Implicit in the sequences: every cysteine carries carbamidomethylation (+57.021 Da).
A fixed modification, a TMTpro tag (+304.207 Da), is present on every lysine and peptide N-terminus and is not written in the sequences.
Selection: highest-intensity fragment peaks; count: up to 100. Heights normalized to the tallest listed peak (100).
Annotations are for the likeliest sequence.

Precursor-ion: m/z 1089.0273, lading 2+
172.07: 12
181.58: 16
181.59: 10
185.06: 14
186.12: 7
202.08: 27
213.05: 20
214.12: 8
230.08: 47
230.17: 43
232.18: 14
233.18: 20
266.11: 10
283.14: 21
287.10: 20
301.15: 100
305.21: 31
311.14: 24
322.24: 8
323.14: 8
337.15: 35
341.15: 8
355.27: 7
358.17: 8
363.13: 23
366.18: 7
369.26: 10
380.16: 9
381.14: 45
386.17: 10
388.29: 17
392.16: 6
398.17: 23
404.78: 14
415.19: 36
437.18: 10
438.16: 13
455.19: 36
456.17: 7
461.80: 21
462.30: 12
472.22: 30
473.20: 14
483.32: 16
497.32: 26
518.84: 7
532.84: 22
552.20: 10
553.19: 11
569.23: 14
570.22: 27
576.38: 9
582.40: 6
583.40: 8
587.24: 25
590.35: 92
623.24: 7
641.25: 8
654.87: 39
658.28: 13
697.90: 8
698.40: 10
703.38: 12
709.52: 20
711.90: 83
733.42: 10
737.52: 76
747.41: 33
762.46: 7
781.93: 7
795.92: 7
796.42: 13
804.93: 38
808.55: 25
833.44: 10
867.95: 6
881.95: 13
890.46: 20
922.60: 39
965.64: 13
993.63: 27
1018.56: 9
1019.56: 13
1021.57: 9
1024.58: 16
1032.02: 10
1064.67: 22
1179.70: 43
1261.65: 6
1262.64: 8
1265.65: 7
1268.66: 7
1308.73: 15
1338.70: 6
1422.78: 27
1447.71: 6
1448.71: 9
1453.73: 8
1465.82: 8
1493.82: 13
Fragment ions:
737.52: b1 +K
808.55: b2 +A
922.60: b3 +N
993.63: b4 +A
1064.67: b5 +A
1179.70: b6 +D
1308.73: b7 +E
654.87: b7++
1422.78: b8 +N
711.90: b8++
1493.82: b9 +A
747.41: b9++
202.08: y2-H3PO4
301.15: y3-H3PO4
415.19: y4-H3PO4
472.22: y5-H3PO4
703.38: b8-NH3++
795.92: b10-NH3++
709.52: a1
965.64: a4
1465.82: a9
305.21: cleaved tag
796.42: b10-NH3++ isotope
Putative IDs:
1) KANAADENANGNVS(ph)N - confident
Elemental formula: C73[13C]14H144N23[15N]4O35P; Matched intensity: 38%; Bond coverage: 9 of 14; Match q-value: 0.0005; Source protein: Serine/arginine-rich splicing factor 4 (PF3D7_1022400, Q8IJI0); Protein's organism: Plasmodium falciparum; Residues whose order the peaks leave open: N10-N15

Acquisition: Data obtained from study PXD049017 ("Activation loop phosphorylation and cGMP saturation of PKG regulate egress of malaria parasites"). Organism: Plasmodium falciparum 3D7. Digestion was done with trypsin. Instrument = Orbitrap Eclipse; fragmentation = HCD.